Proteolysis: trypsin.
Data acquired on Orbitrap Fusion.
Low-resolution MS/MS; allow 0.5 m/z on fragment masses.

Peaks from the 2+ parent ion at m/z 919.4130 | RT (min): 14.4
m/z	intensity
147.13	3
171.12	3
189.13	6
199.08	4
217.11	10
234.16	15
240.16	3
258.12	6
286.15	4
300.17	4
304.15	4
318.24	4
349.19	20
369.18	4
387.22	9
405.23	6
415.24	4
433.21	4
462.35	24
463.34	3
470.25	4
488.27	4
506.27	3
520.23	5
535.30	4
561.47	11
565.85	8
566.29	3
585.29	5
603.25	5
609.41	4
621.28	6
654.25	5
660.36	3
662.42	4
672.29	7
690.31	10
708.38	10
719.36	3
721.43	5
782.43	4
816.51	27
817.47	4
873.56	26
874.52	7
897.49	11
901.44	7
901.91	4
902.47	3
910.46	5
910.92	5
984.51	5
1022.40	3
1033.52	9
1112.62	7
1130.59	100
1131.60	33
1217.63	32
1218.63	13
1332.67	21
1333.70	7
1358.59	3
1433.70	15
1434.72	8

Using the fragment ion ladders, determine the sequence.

The precursor appears at m/z 919.4130 with charge 2+; its neutral mass is 1836.811 Da.

y series, reading in from the C-terminus, initial value water plus a proton (19.018):
y1 147.13: +128.11 = K/Q
y2 234.16: +87.03 = S
y3 349.19: +115.03 = D
y4 462.35: +113.16 = L/I
y5 561.47: +99.12 = V
y6 662.42: +100.95 = T
y7 719.36: +56.94 = G
y8 816.51: +97.15 = P
y9 873.56: +57.05 = G
y10 1033.52: +159.96 = C(+57.02)
y11 1130.59: +97.07 = P
y12 1217.63: +87.04 = S
y13 1332.67: +115.04 = D
y14 1433.70: +101.03 = T
From: last y ion; to: whole peptide (MH+); difference: 404.12 = an unread stretch

Take a proton (1.007) as the start and read the b series from the N-terminus:
b2 189.13: +188.12 = a mass that would fit G + M, or S + T
b4 405.23: +216.10 = a mass that would fit D + T, or E + S
b5 506.27: +101.04 = T
b6 621.28: +115.01 = D
b7 708.38: +87.10 = S
b? 1022.40: +314.02 = a mass that would fit K/Q + W

Together the steps give <188.12><216.10>TDSPC(cam)GPGTVLDS(K/Q), with each open stretch written as its mass. L stands for leucine or isoleucine, which have the same mass.

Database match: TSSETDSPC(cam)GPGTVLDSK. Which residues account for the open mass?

188.12 = TS (calculated 188.080)
216.10 = SE (calculated 216.075)
The whole peptide comes to 1836.805 Da, against 1836.811 measured.

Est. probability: 99%
Marked peaks: y1 147.13 | b2-H2O 171.12 | b2 189.13 | y2-NH3 217.11 | y2 234.16 | b3-H2O 258.12 | y3 349.19 | b4-H2O 387.22 | b4 405.23 | y4 462.35 | y4 13C 463.34 | b5-H2O 488.27 | b5 506.27 | y5 561.47 | y11++ 565.85 | b6-H2O 603.25 | y12++ 609.41 | b6 621.28 | y6 662.42 | b7-H2O 690.31 | b7 708.38 | y7 719.36 | y8 816.51 | y8 13C 817.47 | y9 873.56 | y9 13C 874.52 | p-H2O++ 910.46 | b10 1022.40 | y10 1033.52 | y11-H2O 1112.62 | y11 1130.59 | y11 13C 1131.60 | y12 1217.63 | y12 13C 1218.63 | y13 1332.67 | y13 13C 1333.70 | b14-H2O 1358.59 | y14 1433.70 | y14 13C 1434.72